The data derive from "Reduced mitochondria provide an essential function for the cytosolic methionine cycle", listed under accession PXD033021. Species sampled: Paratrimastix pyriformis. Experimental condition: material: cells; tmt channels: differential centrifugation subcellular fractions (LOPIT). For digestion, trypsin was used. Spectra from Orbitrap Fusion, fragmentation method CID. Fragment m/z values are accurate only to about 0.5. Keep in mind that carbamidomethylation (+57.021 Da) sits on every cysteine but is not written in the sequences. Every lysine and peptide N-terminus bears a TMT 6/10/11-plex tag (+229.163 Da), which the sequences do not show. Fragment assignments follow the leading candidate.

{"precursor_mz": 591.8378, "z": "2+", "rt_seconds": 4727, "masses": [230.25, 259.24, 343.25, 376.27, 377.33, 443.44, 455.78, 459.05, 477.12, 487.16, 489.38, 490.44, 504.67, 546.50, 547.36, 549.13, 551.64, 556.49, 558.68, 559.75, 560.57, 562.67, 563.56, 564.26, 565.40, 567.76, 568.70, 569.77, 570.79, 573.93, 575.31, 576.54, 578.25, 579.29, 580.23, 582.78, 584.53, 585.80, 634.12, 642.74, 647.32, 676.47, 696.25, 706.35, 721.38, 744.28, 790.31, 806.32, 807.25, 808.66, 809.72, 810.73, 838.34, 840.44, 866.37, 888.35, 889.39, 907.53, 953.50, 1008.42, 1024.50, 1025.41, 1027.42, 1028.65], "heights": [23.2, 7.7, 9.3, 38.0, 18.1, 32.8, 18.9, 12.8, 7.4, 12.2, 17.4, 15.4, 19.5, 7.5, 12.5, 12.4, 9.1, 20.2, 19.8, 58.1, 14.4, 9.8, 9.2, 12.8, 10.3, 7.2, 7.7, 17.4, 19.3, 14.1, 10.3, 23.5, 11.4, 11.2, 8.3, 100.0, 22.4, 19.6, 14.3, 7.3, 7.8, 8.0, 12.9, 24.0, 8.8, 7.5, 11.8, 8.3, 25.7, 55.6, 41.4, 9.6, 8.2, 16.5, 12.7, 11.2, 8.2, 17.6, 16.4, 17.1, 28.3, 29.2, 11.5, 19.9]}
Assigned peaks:
  721.38 b5
  808.66 b6 +S
  907.53 b7 +V
  259.24 y2-NH3
  582.78 p-H2O(2+)
Best hit: SGLFSSVTR
Match probability: 99%
Monoisotopic mass: 1181.6607 Da
Precursor error: +0.3 ppm
Share of listed intensity explained: 17%
From protein: Uncharacterized protein (PAPYR_4018, A0ABQ8UPH4)
Taxon: Paratrimastix pyriformis
Neutral mass: 1181.661 Da